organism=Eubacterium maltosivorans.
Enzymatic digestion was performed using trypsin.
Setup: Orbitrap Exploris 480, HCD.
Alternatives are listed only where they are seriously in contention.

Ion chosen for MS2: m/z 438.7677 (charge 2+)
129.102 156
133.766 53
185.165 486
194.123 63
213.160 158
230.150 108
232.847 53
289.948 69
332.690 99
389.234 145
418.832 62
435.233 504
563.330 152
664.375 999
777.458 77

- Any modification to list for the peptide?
  Nope.

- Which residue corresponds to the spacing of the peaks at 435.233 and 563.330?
  Delta = 128.097; match: lysine (K) (residue mass 128.095).

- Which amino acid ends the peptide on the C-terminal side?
  Residue: arginine (R).

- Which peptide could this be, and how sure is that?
  1. VITKPYR: confident

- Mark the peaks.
  664.38 [y5], 435.23 [y3], 185.17 [a2], 213.16 [b2], 563.33 [y4], 389.23 [y6++], 230.15 [internal TK], 332.69 [y5++], 777.46 [y6]